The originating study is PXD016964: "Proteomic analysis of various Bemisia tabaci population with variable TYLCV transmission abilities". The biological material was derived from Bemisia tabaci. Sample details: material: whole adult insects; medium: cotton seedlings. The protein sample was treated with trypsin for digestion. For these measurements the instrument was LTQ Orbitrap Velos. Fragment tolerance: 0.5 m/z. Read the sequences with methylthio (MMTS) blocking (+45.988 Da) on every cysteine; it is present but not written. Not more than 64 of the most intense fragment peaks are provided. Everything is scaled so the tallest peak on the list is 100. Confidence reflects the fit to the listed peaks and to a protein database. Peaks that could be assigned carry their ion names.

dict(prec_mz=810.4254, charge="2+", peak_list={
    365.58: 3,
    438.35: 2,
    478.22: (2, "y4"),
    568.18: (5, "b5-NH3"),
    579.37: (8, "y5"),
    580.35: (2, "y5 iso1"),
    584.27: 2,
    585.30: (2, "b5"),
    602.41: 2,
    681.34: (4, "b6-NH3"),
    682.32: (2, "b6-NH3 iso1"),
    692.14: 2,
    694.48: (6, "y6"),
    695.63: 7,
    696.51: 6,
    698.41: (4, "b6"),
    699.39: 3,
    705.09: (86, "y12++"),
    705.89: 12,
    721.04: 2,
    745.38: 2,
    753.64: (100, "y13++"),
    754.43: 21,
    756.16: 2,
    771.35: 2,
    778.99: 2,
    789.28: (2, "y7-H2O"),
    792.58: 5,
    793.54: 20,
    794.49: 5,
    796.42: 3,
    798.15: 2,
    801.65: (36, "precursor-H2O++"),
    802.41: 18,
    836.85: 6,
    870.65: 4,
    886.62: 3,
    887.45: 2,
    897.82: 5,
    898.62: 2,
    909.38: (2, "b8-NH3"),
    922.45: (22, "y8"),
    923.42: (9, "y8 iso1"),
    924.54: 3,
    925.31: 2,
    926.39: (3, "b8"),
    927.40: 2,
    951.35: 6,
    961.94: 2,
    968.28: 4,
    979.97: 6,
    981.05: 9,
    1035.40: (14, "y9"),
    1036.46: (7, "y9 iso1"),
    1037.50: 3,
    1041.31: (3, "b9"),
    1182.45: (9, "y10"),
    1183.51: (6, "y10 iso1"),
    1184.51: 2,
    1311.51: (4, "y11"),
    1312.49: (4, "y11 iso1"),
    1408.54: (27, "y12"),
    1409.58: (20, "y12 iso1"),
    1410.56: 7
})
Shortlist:
* NPPEFLDLDTLFAK	fairly confident, 90%
PTMs: none; Monoisotopic mass: 1618.8243 Da; Precursor mass error: +7.4 ppm; Cleavages seen: 9 of 13; Protein: Acireductone dioxygenase (BEMITA_LOCUS10278, A0A9P0F6Y5); Protein positions: 22-35; Neutral mass: 1618.836 Da; Stretches of unproven order: D7-L8, L11-K14